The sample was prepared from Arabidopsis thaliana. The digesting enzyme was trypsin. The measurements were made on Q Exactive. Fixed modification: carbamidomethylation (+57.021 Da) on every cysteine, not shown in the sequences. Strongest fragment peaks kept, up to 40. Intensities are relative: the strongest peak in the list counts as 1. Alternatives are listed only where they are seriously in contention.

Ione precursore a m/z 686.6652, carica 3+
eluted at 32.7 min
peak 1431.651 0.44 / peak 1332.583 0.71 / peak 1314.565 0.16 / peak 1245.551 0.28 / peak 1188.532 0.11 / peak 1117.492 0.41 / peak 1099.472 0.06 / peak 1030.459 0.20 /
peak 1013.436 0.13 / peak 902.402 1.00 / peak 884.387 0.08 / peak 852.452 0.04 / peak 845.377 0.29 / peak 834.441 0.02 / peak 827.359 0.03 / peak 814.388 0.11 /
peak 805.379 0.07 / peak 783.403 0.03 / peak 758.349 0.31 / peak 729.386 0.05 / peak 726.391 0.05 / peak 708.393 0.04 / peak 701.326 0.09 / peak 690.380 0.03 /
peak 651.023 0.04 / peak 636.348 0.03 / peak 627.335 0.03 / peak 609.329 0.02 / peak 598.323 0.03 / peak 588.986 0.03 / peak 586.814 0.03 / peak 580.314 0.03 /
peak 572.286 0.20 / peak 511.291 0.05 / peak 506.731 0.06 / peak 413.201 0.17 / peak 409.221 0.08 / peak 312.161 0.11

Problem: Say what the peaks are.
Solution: 409.221 y3; 572.286 y4; 701.326 y5; 758.349 y6; 845.377 y7; 902.402 y8; 1030.459 y9; 1117.492 y10; 1188.532 y11; 1245.551 y12; 1332.583 y13; 1431.651 y14; 814.388 y16++; 627.335 b6; 884.387 y8-H2O; 1013.436 y9-NH3; 506.731 y9-H2O++; 1099.472 y10-H2O; 1314.565 y13-H2O; 805.379 y16-H2O++; 413.201 b4-H2O; 609.329 b6-H2O; 708.393 b7-H2O; 852.452 b9-H2O; 511.291 PVVSGA internal

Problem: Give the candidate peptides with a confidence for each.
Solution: DLTTPVVSGASQGSGEYFSR, confident